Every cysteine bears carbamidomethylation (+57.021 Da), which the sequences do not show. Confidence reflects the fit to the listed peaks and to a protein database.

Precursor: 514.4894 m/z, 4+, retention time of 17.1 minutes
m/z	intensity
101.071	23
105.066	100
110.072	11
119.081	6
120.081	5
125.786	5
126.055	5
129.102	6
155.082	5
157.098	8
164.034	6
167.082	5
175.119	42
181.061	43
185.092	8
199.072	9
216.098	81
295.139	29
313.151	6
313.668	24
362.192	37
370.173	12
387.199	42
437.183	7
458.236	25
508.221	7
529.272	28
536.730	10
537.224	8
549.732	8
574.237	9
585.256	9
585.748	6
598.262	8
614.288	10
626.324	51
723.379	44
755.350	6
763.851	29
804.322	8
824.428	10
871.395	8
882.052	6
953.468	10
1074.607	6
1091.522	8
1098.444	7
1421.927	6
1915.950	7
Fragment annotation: 216.098 b2; 626.324 y6; 723.379 y7; 175.119 y1; 387.199 y3; 362.192 y7^2+; 763.851 y14^2+; 295.139 b3-H2O; 529.272 y5; 458.236 y4; 313.668 y6^2+; 101.071 imm(Q); 370.173 y3-NH3; 110.072 imm(H); 824.428 y8; 614.288 y11^2+; 953.468 y9; 574.237 int(PSDHH); 199.072 b2-NH3; 185.092 int(PS); 157.098 int(PS-CO); 871.395 y16^2+; 755.350 y14-NH3^2+; 313.151 b3; 167.082 int(PS-H2O)
Peptide: SQPSQPSDHHETPPAAPDR as its M+1 isotope
Match probability: 0.90
PTMs: none
Elemental formula: C85H128N28O32
Calculated mass: 2052.9249 Da
Matched intensity: 66%
Bond coverage: 12 of 18
Measured neutral mass: 2053.928 Da (M+1 peak)
Order not shown by the fragments: S1-Q2, S4-Q5, P6-D8, P17-D18

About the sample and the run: The biological source of the sample is Homo sapiens. Experimental condition: material: cerebrospinal fluid; method: label-free nanoLC-MS/MS, Q Exactive DDA Top12. MS/MS fragmentation: HCD.